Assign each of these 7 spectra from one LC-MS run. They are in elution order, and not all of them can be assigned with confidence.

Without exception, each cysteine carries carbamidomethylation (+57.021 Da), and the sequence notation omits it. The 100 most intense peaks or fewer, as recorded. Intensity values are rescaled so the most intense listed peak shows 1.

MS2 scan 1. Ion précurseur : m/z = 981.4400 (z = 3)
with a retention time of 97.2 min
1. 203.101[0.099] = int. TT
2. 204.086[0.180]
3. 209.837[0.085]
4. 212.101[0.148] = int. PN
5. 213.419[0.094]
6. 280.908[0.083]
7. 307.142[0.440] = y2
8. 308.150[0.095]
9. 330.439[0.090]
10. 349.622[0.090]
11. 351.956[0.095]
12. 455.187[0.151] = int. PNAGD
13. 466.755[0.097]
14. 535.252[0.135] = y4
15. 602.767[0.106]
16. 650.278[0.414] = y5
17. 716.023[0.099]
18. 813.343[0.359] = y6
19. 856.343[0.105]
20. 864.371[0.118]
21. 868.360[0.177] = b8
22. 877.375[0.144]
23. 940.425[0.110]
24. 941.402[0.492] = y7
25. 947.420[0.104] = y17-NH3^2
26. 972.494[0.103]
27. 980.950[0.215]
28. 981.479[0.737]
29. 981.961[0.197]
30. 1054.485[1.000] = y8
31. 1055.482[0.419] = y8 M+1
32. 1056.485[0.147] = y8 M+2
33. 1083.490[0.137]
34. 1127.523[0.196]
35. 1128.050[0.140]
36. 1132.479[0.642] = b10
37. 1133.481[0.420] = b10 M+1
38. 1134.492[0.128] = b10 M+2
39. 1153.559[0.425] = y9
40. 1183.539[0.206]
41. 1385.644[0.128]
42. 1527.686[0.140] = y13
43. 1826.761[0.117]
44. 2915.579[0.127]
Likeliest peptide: SLNNCAAHYTPNAGDTTVLQYDDICK selected as M+1 - 80%; alternatively SLNNCAAHYTPN(+0.98)AGDTTVLQYDDICK - 10%
Deamidation and a 13C precursor both add about 1 Da.
From protein: Methionine aminopeptidase 2 (METAP2, P50579)

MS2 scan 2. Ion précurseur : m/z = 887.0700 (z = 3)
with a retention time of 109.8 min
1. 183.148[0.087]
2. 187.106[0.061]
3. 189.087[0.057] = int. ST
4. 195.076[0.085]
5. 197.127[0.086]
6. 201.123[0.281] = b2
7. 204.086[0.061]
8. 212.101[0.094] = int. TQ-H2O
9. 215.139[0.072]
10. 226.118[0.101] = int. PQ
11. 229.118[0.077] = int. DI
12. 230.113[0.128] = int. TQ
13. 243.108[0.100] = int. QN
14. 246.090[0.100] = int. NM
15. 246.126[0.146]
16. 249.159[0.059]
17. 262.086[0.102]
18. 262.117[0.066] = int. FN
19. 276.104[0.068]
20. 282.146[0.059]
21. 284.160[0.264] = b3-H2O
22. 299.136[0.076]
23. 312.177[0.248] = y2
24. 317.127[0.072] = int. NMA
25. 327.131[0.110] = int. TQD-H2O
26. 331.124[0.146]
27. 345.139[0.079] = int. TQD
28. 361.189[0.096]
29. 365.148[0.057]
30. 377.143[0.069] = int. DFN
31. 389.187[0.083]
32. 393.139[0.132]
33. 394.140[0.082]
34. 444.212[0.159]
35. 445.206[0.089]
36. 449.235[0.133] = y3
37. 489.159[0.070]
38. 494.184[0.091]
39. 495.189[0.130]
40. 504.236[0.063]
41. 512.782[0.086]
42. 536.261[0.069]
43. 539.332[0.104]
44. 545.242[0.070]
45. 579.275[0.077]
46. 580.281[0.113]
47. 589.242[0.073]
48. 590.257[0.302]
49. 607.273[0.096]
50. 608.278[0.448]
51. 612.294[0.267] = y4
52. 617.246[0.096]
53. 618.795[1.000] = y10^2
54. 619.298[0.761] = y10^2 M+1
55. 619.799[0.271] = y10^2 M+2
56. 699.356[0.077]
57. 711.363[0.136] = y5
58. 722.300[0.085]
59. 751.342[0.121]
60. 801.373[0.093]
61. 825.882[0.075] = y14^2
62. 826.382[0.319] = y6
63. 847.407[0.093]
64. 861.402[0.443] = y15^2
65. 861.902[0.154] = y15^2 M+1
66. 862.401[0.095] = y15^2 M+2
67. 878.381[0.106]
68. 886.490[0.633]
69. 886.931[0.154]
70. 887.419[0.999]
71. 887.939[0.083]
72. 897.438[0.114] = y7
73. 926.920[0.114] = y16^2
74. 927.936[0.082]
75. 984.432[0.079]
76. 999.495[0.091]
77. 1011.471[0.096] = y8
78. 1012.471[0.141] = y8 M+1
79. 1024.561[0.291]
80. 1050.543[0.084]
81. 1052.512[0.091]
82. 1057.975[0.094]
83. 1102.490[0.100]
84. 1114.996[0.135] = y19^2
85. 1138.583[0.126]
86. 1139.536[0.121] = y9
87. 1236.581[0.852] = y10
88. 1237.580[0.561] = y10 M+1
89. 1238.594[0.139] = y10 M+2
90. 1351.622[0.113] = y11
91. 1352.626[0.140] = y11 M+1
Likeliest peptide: LSTQDFNMAADIDPQNADVYHHR selected as M+1 - 45%; alternatively LSTQDFN(+0.98)MAADIDPQNADVYHHR - 40%; alternatively LSTQ(+0.98)DFNMAADIDPQNADVYHHR - 5%
From protein: Mitochondrial import receptor subunit TOM70 (TOMM70, O94826)

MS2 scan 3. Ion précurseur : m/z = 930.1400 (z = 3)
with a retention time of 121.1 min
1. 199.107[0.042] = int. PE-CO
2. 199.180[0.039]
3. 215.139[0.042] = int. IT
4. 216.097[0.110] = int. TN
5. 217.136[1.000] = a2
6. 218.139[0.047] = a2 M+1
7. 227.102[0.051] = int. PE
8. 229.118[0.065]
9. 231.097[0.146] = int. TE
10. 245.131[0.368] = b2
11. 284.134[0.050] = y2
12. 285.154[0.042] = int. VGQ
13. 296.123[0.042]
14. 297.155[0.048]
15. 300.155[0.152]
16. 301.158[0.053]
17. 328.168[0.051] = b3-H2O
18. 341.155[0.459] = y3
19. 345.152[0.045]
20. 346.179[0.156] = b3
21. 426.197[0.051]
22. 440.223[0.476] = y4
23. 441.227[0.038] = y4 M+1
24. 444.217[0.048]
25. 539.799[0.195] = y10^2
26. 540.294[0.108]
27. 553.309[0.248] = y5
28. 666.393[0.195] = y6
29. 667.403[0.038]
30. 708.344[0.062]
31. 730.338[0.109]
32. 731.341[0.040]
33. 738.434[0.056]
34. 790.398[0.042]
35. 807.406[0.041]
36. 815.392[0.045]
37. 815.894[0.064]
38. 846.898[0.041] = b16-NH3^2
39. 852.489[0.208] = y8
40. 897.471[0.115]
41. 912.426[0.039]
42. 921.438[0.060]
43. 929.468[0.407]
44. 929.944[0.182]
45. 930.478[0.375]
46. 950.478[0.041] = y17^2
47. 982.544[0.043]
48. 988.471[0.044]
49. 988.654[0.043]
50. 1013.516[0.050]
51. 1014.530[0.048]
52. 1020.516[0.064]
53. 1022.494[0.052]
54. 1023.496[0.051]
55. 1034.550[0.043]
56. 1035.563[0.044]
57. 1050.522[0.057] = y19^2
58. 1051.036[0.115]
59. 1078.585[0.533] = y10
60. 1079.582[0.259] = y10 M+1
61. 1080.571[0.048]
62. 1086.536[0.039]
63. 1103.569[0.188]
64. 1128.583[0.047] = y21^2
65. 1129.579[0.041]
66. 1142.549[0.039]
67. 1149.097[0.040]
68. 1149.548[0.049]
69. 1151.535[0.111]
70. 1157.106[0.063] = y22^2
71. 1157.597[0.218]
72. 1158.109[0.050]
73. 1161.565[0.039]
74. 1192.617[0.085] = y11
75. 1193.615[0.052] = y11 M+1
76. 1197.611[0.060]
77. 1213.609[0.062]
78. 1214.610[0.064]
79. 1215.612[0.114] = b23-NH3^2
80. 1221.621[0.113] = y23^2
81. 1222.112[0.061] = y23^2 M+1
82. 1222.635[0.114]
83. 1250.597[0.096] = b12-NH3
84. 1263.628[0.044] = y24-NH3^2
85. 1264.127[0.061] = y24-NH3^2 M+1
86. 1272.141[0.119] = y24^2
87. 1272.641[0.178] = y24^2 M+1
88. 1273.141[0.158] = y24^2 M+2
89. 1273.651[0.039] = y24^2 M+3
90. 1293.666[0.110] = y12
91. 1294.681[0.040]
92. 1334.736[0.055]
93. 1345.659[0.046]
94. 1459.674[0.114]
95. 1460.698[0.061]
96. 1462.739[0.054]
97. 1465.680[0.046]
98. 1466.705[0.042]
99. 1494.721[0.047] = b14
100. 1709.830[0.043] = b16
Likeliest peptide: MITEGGVSINHQQVTNPESVLIVGQH selected as M+1 - 90%
Chemical formula: C119H195N35O40S
Monoisotopic mass: 2786.4021 Da
Intensity explained: 58%
From protein: Tyrosine--tRNA ligase, mitochondrial (YARS2, Q9Y2Z4)
Order not shown by the fragments: M1-I2, G6-V7, S8-I9, N10-V14, P17-E18, S19-V20, Q25-H26

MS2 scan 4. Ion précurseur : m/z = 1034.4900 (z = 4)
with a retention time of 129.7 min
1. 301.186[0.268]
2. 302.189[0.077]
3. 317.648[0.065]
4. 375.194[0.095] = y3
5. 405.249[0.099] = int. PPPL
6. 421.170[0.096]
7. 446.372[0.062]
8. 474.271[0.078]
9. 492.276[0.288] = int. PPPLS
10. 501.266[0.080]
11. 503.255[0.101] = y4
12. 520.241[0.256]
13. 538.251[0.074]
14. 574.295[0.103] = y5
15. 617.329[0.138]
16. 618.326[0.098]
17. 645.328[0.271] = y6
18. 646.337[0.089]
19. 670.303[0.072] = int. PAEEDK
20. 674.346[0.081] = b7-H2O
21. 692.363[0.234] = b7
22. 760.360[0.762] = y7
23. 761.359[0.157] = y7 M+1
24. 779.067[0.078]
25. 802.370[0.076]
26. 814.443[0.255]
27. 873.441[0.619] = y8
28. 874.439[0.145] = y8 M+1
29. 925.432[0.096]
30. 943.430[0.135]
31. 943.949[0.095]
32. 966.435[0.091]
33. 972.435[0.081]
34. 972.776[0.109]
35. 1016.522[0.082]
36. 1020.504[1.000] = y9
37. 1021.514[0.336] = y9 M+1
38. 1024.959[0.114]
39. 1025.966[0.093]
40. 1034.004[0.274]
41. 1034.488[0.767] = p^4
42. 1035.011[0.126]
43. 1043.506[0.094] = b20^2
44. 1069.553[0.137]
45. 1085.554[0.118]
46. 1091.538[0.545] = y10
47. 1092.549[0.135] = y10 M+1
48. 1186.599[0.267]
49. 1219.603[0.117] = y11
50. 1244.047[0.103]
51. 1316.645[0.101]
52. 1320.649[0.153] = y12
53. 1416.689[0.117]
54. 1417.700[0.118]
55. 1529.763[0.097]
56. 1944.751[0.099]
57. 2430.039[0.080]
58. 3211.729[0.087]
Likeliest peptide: EAPPPLSPPQPASPAEEDKM(+15.99)PPYDEQTQAFIDAAQEAR - 90%
Chemical formula: C180H272N46O64S
Monoisotopic mass: 4133.9164 Da
Error: +3.5 ppm
Intensity explained: 58%
From protein: Glucosidase 2 subunit beta (PRKCSH, P14314)
Order not shown by the fragments: E1-S7, P8-M20, P21-Q26, E36-R38

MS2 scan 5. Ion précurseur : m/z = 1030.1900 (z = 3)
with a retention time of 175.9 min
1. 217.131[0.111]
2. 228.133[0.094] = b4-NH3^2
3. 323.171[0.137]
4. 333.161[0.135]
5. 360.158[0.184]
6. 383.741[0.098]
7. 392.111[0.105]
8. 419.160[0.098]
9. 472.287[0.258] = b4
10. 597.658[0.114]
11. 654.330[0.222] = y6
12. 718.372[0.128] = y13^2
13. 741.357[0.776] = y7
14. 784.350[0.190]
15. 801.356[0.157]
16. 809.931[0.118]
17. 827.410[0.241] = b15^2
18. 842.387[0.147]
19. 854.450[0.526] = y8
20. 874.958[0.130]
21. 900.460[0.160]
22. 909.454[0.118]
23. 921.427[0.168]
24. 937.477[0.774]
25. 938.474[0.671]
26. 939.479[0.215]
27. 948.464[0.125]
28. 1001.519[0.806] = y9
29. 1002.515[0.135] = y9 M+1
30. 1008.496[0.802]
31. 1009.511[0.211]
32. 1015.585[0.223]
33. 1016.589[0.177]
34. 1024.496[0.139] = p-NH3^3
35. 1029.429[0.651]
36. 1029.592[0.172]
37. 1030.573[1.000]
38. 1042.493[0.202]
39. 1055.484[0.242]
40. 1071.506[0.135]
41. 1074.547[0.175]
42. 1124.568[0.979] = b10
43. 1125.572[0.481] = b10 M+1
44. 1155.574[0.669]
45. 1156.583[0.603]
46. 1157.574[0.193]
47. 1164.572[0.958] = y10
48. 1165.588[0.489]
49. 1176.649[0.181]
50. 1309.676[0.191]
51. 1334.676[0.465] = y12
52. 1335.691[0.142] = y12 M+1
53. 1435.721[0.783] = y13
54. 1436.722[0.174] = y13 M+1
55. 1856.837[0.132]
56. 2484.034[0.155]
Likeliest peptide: TTIRPPNESQPFDGITGLYFLSGAVHDR - 90%
Chemical formula: C138H210N38O43
Monoisotopic mass: 3087.5414 Da
Error: +2.2 ppm
Intensity explained: 41%
From protein: WD repeat-containing protein 43 (WDR43, Q15061)
Order not shown by the fragments: T1-R4, P5-Q10, P11-I15, G17-L18, G23-R28

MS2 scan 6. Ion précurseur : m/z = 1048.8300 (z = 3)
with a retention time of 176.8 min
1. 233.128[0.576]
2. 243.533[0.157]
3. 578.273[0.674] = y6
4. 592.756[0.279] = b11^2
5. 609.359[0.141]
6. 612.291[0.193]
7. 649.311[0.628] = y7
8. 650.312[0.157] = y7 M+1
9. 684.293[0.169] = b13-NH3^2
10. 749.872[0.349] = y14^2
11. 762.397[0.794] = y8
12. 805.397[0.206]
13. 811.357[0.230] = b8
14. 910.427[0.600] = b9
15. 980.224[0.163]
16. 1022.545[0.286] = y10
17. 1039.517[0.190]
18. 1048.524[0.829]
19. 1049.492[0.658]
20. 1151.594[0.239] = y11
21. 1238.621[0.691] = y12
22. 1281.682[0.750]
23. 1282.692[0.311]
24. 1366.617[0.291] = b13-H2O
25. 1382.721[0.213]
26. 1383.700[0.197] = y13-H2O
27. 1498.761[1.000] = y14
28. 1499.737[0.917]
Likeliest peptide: SVDAHTAEVNCLSFNPYSEFILATGSADK selected as M+1 - 85%
Chemical formula: C137H207N35O48S
Monoisotopic mass: 3142.4553 Da
Intensity explained: 55%
From protein: Histone-binding protein RBBP4 (RBBP4, Q09028)
Order not shown by the fragments: S1-E8, N10-C11, L12-N15, P16-Y17, F20-I21, T24-K29

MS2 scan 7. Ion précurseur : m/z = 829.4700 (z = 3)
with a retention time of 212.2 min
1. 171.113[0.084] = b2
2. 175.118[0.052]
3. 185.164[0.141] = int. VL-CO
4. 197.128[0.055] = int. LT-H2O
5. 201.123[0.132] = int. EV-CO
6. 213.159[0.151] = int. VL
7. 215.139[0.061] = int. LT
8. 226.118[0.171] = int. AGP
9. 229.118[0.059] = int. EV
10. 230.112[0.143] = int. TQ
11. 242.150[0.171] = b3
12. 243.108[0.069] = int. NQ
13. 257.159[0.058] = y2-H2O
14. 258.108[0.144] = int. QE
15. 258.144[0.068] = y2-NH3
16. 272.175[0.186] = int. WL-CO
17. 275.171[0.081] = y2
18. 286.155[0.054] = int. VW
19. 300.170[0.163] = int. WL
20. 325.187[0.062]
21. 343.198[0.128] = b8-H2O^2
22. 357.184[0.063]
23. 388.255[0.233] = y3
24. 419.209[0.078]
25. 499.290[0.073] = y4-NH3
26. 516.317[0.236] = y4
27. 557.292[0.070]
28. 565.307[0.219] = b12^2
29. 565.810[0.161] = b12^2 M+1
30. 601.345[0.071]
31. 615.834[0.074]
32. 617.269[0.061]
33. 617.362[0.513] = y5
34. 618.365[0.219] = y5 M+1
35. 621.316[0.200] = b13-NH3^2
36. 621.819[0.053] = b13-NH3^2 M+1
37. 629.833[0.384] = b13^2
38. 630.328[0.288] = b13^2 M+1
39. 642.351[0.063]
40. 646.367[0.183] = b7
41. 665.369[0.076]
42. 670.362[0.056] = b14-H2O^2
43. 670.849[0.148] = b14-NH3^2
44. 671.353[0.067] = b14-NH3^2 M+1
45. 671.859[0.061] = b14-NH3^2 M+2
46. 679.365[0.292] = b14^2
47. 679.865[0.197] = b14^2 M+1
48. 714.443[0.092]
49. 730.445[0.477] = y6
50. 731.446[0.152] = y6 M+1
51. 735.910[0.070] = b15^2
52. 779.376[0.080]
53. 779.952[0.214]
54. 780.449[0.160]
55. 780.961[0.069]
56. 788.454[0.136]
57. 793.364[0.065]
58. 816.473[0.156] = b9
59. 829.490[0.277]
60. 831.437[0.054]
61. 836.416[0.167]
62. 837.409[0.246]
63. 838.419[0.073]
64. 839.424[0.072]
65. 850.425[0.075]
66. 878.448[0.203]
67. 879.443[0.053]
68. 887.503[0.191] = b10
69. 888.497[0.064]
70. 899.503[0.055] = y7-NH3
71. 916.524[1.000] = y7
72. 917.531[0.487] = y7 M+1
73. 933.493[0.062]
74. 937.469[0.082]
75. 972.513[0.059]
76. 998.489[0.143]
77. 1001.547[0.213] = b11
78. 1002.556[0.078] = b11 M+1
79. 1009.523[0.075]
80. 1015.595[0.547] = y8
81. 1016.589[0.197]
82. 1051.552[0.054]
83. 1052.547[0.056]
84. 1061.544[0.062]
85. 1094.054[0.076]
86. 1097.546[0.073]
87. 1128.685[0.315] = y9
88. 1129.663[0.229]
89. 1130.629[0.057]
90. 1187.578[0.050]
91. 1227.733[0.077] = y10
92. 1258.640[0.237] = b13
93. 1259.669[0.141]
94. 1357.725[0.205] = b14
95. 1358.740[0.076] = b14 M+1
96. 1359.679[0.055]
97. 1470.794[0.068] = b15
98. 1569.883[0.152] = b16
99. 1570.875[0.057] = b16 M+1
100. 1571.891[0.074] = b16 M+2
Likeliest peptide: GLAGPLHGLANQEVLVWLTQLQK selected as M+1 - 90%
Chemical formula: C114H185N31O31
Monoisotopic mass: 2484.3853 Da
Intensity explained: 71%
From protein: Citrate synthase, mitochondrial (CS, O75390)
Order not shown by the fragments: G1-L2, G4-H7, G8-L9, Q22-K23

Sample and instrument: The sample analysed here came from Homo sapiens. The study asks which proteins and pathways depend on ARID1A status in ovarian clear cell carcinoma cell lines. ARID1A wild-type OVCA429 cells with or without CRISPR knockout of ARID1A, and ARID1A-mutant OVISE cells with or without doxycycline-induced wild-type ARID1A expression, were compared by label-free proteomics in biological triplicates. Sample conditions: material: cultured cells; medium: RPMI 1640 with 10% fetal calf serum. The spectra were recorded with HCD fragmentation.